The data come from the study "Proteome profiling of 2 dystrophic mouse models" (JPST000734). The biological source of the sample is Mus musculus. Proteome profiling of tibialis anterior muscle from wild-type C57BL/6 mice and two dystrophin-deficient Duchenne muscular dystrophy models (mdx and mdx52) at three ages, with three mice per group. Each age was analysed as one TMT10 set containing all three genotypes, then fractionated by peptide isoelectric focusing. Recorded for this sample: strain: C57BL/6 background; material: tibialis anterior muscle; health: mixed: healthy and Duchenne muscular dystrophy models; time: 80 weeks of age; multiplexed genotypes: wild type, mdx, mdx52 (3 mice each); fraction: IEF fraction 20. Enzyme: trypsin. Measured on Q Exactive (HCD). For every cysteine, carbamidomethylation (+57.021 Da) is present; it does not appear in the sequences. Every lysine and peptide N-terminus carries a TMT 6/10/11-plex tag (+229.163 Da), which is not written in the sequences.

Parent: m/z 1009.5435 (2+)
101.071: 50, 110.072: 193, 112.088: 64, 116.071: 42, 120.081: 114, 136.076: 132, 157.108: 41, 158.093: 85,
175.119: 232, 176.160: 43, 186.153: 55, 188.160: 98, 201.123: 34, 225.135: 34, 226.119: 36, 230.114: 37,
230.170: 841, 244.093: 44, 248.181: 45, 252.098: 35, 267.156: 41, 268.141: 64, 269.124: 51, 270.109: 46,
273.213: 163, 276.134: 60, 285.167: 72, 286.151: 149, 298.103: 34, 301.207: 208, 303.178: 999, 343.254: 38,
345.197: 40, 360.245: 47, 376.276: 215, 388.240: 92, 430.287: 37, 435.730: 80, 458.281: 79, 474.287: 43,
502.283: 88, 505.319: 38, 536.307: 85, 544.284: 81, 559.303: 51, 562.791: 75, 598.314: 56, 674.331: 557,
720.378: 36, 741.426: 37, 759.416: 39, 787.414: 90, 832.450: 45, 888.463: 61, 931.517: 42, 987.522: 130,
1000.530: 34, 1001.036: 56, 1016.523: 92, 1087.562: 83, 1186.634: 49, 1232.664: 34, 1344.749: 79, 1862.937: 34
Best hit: ASNGDITQAVSLLTDQR
Confidence in the match: 0.99
Monoisotopic mass: 2017.0643 Da; Precursor error: +4.0 ppm; Explained intensity: 67%; Bond coverage: 12 of 16; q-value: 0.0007; Residues the ladder does not order: S11-D15
Peak labels:
imm Q	101.07
imm R-NH3	112.09
y1-H2O	157.11
y1-NH3	158.09
y1	175.12
int SL	201.12
int TQ	230.11
whole tag	230.17
int DQ	244.09
a1	273.21
y2-H2O	285.17
y2-NH3	286.15
b1	301.21
y2	303.18
a2	360.25
b2	388.24
a3	474.29
b3	502.28
b4	559.30
b5	674.33
a6	759.42
b6	787.41
y7	832.45
b7	888.46
y8	931.52
prec-H2O 2+	1000.53
prec-NH3 2+	1001.04
b8	1016.52
b9	1087.56
b10	1186.63
y12	1344.75